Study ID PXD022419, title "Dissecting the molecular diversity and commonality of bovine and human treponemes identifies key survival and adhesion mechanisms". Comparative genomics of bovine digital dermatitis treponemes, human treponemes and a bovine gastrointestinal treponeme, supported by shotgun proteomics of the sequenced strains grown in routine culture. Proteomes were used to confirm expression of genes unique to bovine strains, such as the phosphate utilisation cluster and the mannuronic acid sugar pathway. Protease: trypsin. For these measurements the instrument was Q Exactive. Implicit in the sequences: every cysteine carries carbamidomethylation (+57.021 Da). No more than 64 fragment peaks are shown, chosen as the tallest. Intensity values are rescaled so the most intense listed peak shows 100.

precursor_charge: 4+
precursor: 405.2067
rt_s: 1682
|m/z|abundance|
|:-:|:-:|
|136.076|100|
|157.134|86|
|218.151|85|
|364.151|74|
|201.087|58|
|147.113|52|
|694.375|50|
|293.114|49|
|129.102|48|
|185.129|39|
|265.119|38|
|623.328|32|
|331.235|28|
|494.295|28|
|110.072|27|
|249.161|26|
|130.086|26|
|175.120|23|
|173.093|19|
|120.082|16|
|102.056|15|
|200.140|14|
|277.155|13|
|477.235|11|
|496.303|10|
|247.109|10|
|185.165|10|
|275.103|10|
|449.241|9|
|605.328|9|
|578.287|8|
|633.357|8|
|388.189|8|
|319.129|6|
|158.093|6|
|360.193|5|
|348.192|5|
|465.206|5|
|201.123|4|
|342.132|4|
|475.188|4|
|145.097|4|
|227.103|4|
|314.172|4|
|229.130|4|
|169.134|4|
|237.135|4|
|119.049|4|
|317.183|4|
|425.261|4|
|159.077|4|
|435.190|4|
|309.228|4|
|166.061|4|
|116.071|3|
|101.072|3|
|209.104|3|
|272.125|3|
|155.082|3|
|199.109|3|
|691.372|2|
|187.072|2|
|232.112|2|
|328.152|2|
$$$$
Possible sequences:
  TATPEDADAIHAHIR, probability 90%
PTMs: none
Formula: C68H108N22O24
Monoisotopic mass: 1616.7907 Da
Precursor error: +4.3 ppm
Intensity explained: 11%
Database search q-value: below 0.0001
Source protein: Triosephosphate isomerase (tpiA, A0AA87TG34)
Position in protein: 176-190
Order taken from the database: T1-A2, T3-I10, H13-I14
Fragment ions: {"110.072": "H immonium", "175.120": "y1", "173.093": "b2", "102.056": "E immonium", "496.303": "y4", "633.357": "y5", "158.093": "y1-NH3", "145.097": "a2", "317.183": "y5^2", "425.261": "y3", "155.082": "b2-H2O"}
Likely co-fragmented peptide: LAEYIAK (2+, m/z 404.24): y1 147.113, b2 185.129, y2 218.151, b3 314.172, y3 331.235, b4 477.235, y4 494.295, y6 694.375